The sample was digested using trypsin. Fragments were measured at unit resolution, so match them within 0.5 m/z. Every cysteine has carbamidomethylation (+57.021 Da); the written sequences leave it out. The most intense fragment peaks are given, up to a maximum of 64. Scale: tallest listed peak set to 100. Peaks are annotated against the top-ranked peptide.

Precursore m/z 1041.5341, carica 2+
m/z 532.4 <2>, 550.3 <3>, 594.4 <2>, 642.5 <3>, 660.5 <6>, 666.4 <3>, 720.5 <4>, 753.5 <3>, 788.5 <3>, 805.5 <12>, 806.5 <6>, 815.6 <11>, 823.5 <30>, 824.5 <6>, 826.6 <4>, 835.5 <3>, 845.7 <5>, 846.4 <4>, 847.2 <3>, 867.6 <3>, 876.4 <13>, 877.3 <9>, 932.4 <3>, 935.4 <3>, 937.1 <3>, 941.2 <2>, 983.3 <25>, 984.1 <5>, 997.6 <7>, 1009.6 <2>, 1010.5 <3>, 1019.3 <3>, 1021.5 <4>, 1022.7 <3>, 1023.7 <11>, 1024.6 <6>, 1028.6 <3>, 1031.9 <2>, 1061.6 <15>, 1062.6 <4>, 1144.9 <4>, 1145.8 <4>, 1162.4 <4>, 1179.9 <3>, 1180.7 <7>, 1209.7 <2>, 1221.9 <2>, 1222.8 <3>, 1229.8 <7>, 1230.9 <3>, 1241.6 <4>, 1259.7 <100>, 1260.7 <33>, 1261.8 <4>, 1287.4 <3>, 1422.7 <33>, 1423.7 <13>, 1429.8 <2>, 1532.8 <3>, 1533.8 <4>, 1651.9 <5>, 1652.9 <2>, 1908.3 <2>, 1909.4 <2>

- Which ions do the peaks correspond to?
  y4 550.3, y6 +AV 720.5, y7 +D 835.5, y9 +PE 1061.6, y11 +PT 1259.7, y12 +Y 1422.7, y14 +TQ 1651.9, y14++ 826.6, y15++ +V 876.4, b6 660.5, b7 +Y 823.5, b9 +PT 1021.5, y11-H2O 1241.6, y13-NH3 1533.8, b6-H2O 642.5, b7-H2O 805.5, b11-H2O 1229.8, b7 M+1 824.5, b9 M+1 1022.7, y9 M+1 1062.6, b11-H2O M+1 1230.9, y11 M+1 1260.7, y12 M+1 1423.7, y14 M+1 1652.9

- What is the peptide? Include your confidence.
  AFIVTQYPTPEDAVDFLR (99%)

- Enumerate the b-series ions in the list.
  b6, b7 and b9.

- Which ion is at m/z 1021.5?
  At m/z 1021.5: b9, corresponding to the first 9 residues (AFIVTQYPT), charge 1+.

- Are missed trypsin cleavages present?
  None present.